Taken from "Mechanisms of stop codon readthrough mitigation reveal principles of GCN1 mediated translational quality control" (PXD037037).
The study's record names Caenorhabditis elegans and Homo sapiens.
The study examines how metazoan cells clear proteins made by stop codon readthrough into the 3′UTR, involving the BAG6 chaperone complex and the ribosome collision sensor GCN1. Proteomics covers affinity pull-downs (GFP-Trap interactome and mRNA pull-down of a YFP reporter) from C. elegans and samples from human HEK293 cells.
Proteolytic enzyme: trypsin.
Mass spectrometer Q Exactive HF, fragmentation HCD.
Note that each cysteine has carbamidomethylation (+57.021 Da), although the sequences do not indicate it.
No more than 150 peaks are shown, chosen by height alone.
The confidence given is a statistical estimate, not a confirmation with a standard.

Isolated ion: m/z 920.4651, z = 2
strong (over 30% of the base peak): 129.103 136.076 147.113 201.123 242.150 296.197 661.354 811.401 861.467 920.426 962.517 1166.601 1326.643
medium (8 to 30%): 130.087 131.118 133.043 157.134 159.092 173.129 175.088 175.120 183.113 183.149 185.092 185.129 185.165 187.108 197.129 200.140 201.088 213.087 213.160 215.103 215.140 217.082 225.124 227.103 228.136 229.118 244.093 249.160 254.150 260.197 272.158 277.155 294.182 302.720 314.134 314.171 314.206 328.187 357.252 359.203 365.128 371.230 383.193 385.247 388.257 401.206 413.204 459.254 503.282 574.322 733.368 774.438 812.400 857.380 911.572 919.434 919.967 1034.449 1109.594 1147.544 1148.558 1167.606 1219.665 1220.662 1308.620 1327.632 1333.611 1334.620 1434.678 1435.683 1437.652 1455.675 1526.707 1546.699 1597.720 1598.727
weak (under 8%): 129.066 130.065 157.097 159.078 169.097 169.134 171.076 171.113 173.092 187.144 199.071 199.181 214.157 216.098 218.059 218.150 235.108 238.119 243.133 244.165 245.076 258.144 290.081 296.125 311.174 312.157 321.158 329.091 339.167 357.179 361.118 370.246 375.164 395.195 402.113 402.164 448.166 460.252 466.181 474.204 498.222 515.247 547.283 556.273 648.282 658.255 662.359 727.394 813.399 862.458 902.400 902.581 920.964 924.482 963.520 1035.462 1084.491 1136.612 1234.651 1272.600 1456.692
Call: LSLAECGFTSISADQLK (99%)
Error: +3.9 ppm
Share of listed intensity explained: 48%
Protein match: ELRR (Extracellular Leucine-Rich Repeat) ONly (lron-9, O02329)
Location: 379-395
Organism: Caenorhabditis elegans
Residues the ladder does not order: L1-S2
Fragment assignments: y1 at 147.113, y2 at 260.197, y3 at 388.257, y4 at 503.282, y5 at 574.322, y6 at 661.354, y7 at 774.438, y8 at 861.467, y9 at 962.517, y10 at 1109.594, y11 at 1166.601, y12 at 1326.643, y13 at 1455.675, y14 at 1526.707, b2 at 201.123, b3 at 314.206, b4 at 385.247, y1-H2O at 129.103, y1-NH3 at 130.087, y3-H2O at 370.246, y3-NH3 at 371.230, y12-H2O at 1308.620, y13-H2O at 1437.652, y15-H2O++ at 811.401, b2-H2O at 183.113, b3-H2O at 296.197, b14-H2O at 1434.678, a2 at 173.129, a4 at 357.252, int LA-CO at 157.134, int SA at 159.078, int AE-CO at 173.092, int LA at 185.129, int AE at 201.088, int QL-CO at 214.157, int DQ-CO at 216.098, int CG at 218.059, int QL at 242.150, int DQ at 244.093, int EC at 290.081, int LAE at 314.171, int DQL at 357.179, int AEC at 361.118, int CGF at 365.128, int SLAE at 401.206, int SADQ at 402.164, int LAEC at 474.204, Imm-C(cam) at 133.043, y6 iso1 at 662.359, y9 iso1 at 963.520, y11 iso1 at 1167.606, b14-H2O iso1 at 1435.683